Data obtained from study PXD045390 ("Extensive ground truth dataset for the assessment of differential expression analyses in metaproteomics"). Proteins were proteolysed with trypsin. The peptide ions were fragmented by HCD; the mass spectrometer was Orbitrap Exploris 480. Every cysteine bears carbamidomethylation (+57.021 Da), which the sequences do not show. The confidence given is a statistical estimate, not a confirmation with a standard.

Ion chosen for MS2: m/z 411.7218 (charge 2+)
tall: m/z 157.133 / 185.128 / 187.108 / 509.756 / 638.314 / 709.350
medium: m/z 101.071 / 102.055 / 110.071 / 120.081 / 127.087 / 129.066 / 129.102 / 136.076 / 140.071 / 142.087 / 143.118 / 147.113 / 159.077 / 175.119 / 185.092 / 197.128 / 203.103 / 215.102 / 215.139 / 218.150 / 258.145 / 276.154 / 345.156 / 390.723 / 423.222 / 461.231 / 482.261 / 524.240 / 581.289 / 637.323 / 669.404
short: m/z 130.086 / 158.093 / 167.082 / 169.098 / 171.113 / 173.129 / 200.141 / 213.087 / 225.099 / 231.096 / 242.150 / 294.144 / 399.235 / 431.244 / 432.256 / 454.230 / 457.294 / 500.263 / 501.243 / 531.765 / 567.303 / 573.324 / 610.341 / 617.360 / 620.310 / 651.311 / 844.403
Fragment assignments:
y6 638.314
a2 157.133
y7 709.350
b2 185.128
y1-H2O 129.102
y1 147.113
y2 276.154
immonium F 120.081
immonium E 102.055
internal-AG-CO 101.071
y2-H2O 258.145
internal-AG 129.066
y3 423.222
y5 581.289
internal-AS 159.077
y1-NH3 130.086
b3 242.150
y6-H2O 620.310
Plausible peptides:
  LAGASFEK, 99%
Modifications: none; Elemental formula: C37H59N9O12; Calculated mass: 821.4283 Da; Precursor mass error: +0.9 ppm; Explained intensity: 50%; Bond coverage: 6 of 7; Measured neutral mass: 821.429 Da